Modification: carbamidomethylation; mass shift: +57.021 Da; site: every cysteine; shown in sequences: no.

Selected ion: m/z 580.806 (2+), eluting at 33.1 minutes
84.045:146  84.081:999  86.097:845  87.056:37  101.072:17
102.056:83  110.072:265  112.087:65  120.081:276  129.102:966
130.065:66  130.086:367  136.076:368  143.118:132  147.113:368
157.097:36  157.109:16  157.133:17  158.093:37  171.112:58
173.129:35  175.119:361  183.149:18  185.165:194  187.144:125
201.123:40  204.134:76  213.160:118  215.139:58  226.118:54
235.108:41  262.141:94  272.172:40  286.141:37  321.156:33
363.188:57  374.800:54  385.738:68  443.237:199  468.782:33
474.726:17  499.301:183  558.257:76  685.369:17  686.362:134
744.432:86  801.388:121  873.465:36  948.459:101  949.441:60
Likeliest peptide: VLFDKDGNPR (confident)
Modifications: none
Elemental formula: C51H81N15O16
Matched intensity: 47%
Protein match: Serine/threonine-protein kinase BSK6 (BSK6, Q9M324)
Measured neutral mass: 1159.597 Da
Identified fragments: 84.081 immonium K-NH3, 86.097 immonium L/I, 87.056 immonium N, 112.087 immonium R-NH3, 120.081 immonium F, 157.109 y1-H2O, 158.093 y1-NH3, 175.119 y1, 185.165 a2, 213.160 b2, 272.172 y2, 443.237 y4, 474.726 y8++, 558.257 y5, 686.362 y6, 801.388 y7, 948.459 y8

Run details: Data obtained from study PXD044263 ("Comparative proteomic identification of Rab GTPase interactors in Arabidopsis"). Sample: Arabidopsis thaliana. Conditions of this sample: strain: Col-0; material: roots; treatment: naphthyl acetic acid; dose: 5 µM; time: 3 days after treatment (17 days growth); medium: 0.3x Murashige and Skoog, 1% sucrose, liquid; extract: anti-GFP co-immunoprecipitation of crosslinked microsomes. Proteolysis: trypsin. Instrument | Q Exactive.